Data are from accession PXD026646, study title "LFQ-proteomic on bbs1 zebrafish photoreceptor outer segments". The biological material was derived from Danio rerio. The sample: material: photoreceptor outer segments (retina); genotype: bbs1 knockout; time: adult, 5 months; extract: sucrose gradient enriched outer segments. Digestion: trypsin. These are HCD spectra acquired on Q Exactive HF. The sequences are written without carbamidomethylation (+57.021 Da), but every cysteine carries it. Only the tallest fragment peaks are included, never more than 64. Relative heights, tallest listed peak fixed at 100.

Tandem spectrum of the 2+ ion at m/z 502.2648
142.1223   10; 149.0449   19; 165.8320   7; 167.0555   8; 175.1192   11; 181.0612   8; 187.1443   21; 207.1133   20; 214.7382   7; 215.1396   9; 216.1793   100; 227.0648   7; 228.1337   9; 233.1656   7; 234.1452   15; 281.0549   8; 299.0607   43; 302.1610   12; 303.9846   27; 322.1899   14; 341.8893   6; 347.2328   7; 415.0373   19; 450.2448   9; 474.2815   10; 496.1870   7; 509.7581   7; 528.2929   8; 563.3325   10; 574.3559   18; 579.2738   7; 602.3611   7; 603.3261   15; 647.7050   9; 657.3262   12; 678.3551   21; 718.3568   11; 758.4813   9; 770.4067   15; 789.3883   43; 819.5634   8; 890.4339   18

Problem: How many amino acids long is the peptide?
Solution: Residue count: 8.

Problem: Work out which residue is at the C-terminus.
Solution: Arginine, i.e. R.

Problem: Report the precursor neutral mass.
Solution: Multiplying (m/z − 1.00728) by 2 gives a neutral mass of 1002.515 Da.

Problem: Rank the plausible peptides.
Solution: LTADELWR, 99%

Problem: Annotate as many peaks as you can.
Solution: 175.12 is y1 | 187.14 is a2 | 215.14 is b2 | 302.16 is y4^2 | 474.28 is y3 | 603.33 is y4 | 718.36 is y5 | 789.39 is y6 | 890.43 is y7

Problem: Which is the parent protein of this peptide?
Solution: Small ribosomal subunit protein uS5m (mrps5, Q08C39), residues 60 to 67.

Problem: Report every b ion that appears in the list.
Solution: b2.